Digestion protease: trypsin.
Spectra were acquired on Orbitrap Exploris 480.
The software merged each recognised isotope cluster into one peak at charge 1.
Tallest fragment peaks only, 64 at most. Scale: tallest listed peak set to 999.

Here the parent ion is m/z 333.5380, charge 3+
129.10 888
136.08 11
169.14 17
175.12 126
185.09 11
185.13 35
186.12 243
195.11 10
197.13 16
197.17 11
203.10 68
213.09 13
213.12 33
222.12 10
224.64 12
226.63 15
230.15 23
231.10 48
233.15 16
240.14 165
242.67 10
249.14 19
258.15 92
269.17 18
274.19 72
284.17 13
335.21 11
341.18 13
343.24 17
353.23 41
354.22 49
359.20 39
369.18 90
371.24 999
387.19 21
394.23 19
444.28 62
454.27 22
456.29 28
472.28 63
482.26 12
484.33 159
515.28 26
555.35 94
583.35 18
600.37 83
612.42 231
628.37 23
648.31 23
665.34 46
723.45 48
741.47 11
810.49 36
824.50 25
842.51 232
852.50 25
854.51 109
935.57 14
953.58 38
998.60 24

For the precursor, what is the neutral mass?
The expression (m/z − 1.00728) × 3 evaluates to 997.592 Da.

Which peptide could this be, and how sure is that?
[+57.0215]-VTEKIPVR
Conf.: fairly confident
Next best: none in contention

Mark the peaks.
- y1, 175.12
- y2, 274.19
- y3, 371.24
- y3^2+, 186.12
- y4, 484.33
- y4^2+, 242.67
- y5, 612.42
- y6, 741.47
- y7, 842.51
- b2, 258.15
- b3, 387.19
- b4, 515.28
- b5, 628.37
- b7, 824.50
- y3-NH3, 354.22
- y6-H2O, 723.45
- b2-H2O, 240.14
- b3-H2O, 369.18
- b4-H2O^2+, 249.14
- a1, 129.10
- a2, 230.15
- a3, 359.20
- a5, 600.37
- precursor, 998.60
- internal-PV-CO, 169.14
- internal-PV, 197.13
- internal-TE-CO, 203.10
- internal-TE-H2O, 213.09
- internal-TE, 231.10
- internal-TEKI, 472.28

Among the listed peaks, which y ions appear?
y1, y2, y3, y4, y5, y6 and y7.

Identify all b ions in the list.
b2, b3, b4, b5 and b7.